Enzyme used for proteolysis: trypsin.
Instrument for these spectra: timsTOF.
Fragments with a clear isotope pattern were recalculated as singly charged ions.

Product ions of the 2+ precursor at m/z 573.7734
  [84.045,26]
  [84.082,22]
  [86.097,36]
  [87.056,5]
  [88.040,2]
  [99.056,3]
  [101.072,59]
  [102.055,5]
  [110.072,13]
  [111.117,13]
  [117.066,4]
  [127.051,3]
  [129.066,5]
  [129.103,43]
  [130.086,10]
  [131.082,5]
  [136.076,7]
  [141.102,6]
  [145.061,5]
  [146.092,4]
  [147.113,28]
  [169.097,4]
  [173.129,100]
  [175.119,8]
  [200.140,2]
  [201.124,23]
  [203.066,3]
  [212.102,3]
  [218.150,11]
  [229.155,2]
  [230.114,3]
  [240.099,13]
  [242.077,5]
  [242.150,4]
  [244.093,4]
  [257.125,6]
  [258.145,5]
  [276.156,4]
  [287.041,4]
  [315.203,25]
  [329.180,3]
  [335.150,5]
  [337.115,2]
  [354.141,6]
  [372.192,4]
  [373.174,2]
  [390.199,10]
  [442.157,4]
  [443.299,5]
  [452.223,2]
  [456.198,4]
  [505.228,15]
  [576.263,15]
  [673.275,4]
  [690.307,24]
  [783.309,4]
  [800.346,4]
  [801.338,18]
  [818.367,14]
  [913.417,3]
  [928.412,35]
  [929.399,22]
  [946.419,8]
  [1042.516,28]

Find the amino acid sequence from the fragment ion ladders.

Converting the precursor at m/z 573.7734 (2+) to neutral mass gives 1145.532 Da.

y series, reading in from the C-terminus, initial value water plus a proton (19.018):
y1 147.113: +128.095 = K
y2 276.156: +129.043 = E
y3 390.199: +114.043 = N
y4 505.228: +115.029 = D
y5 576.263: +71.035 = A
y6 690.307: +114.044 = N
y7 818.367: +128.060 = Q
y8 946.419: +128.052 = Q
Whole peptide (MH+) minus the last y ion: 200.12 = tentatively L/I + S, or T + V, order unknown

From a start of one proton (1.007), the b ions read from the N-terminal end:
b2 201.124: +200.117 = tentatively L/I + S, or T + V, order unknown
b3 329.180: +128.056 = Q

Combined: <gap 200.117>QQNADNEK. These steps give only the mass of each gap.

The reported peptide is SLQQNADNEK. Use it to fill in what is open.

SL weighs 200.116, for the gap of 200.117.
Its calculated mass is 1145.531 Da, and the precursor gives 1145.532.

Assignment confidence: 0.99
Ions assigned: 84.05 [imm E-18]; 84.08 [imm K-17]; 86.10 [imm L/I]; 87.06 [imm N]; 88.04 [imm D]; 101.07 [imm Q]; 102.06 [imm E]; 129.10 [y(1)-18]; 130.09 [y(1)-17]; 147.11 [y(1)]; 173.13 [a(2)]; 201.12 [b(2)]; 242.15 [int LQ]; 244.09 [int NE]; 257.13 [int QQ]; 258.15 [y(2)-18]; 276.16 [y(2)]; 329.18 [b(3)]; 372.19 [y(3)-18]; 373.17 [y(3)-17]; 390.20 [y(3)]; 505.23 [y(4)]; 576.26 [y(5)]; 673.28 [y(6)-17]; 690.31 [y(6)]; 801.34 [y(7)-17]; 818.37 [y(7)]; 928.41 [y(8)-18]; 929.40 [y(8)-17]; 946.42 [y(8)]